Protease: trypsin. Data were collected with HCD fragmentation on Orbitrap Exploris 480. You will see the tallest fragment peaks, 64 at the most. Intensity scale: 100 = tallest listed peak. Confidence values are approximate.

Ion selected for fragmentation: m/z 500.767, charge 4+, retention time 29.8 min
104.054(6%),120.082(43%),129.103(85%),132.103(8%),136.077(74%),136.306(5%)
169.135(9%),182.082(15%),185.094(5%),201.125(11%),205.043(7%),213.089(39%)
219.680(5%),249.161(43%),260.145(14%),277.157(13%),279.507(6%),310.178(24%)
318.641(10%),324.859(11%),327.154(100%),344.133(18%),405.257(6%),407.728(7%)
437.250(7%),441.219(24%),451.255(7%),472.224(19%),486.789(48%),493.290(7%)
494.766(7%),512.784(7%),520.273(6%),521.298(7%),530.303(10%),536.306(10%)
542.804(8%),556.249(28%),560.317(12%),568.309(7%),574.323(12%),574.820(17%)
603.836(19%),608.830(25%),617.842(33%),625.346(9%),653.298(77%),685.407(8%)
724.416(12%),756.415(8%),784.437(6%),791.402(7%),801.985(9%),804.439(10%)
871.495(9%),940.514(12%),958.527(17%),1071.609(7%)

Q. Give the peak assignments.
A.
- 182.082: y_1 +Y
- 310.178: y_2 +K
- 441.219: y_3 +M
- 556.249: y_4 +D
- 653.298: y_5 +P
- 327.154: y_5^2
- 277.157: b_2 +YL
- 405.257: b_3 +K
- 804.439: b_6 +ERN
- 451.255: b_7^2 +P
- 574.323: b_9^2 +VF
- 617.842: b_10^2 +S
- 318.641: y_5-17^2
- 608.830: b_10-18^2
- 249.161: a_2
- 185.094: internal PD-28
- 201.125: internal SL
- 213.089: internal PD
- 260.145: internal MK
- 344.133: internal PDM
- 472.224: internal PDMK
- 104.054: Imm-M
- 120.082: Imm-F
- 136.077: Imm-Y
- 574.820: b_9^2+i

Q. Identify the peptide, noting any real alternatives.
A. YLKERNPVFSLPDMKY, probability 0.99

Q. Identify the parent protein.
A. sulfate adenylyltransferase (SAMN02745219_03055, A0A1M6L4S9, Desulfofundulus thermosubterraneus), residues 405 to 420.

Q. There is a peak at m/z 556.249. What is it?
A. The ion observed at m/z 556.249 is y_4. It represents the last 4 residues (DMKY), charge 1+.